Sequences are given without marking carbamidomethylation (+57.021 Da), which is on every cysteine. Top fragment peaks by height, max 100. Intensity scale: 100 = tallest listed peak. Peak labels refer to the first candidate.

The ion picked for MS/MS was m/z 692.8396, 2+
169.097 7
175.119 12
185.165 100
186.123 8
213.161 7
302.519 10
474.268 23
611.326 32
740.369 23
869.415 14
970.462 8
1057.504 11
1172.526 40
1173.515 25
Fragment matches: 175.119: y1, 474.268: y4, 611.326: y5, 740.369: y6, 869.415: y7, 970.462: y8, 1057.504: y9, 1172.526: y10, 213.161: b2, 185.165: a2
Possible sequences:
* IVDSTEEHGLER | 99%
Calculated monoisotopic mass: 1383.6630 Da
Precursor error: +1.2 ppm
Matched intensity: 84%
Bonds covered: 8 of 11
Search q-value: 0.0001

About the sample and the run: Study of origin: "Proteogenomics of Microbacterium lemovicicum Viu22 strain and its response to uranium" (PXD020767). Organism(s): Microbacterium sp. LEw-1055. Sample conditions: strain: Viu22. The protein sample was treated with trypsin for digestion. The experiment used Q Exactive HF as its mass spectrometer.